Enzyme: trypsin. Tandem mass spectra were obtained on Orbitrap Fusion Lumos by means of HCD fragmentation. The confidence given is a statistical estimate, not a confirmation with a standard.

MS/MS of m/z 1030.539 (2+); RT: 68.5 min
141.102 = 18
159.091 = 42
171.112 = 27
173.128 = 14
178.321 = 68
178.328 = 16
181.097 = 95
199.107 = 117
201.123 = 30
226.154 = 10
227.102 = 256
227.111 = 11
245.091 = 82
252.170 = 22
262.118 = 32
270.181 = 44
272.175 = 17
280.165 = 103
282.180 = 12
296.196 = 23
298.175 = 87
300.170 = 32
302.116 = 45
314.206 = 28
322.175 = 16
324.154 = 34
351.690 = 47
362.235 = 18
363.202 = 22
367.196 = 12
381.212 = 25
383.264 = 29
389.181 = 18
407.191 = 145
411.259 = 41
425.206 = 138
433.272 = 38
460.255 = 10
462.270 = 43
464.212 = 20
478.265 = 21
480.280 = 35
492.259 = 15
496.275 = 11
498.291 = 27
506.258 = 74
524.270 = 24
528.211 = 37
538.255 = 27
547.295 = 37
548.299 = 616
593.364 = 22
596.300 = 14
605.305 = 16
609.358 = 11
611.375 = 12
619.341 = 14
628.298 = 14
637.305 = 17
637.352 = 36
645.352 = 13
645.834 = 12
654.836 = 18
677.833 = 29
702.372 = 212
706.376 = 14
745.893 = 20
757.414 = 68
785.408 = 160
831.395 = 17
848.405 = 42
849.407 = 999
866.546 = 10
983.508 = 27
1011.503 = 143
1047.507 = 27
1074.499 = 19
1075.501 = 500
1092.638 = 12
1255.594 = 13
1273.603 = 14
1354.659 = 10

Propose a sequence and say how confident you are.
[TMTpro]-GADPGM[Oxidation]PEPTVLSLLWG 0.99

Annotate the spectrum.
{"y2": 262.118, "b1": 362.235, "b2": 433.272, "b3": 548.299, "b4": 645.352, "b5": 702.372, "b6": 849.407, "b8": 1075.501, "b10": 1273.603, "b6-64": 785.408, "b6-18": 831.395, "b8-64": 1011.503, "b10-18": 1255.594, "b11-18": 1354.659, "a8": 1047.507, "internal-PT-28": 171.112, "internal-TV-28": 173.128, "internal-PT-18": 181.097, "internal-PT": 199.107, "internal-TV": 201.123, "internal-PE": 227.102, "internal-LW-28": 272.175, "internal-PTV-18": 280.165, "internal-TVL-18": 296.196, "internal-PTV": 298.175, "internal-LW": 300.170, "internal-PGM[Oxidation]": 302.116, "internal-TVL": 314.206, "internal-PEP": 324.154, "internal-PTVL": 411.259, "internal-PTVLS": 498.291, "internal-PEPTV": 524.270, "internal-PGM[Oxidation]PE": 528.211, "internal-PTVLSL": 611.375, "internal-PEPTVL": 637.352, "imm. W": 159.091}

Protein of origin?
Mitochondrial import receptor subunit TOM7 homolog (TOMM7, Q9P0U1), residues 39 to 55.

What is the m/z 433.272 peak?
m/z 433.272 represents b2, namely the first 2 residues (GA), charge 1+.

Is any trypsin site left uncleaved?
No missed sites.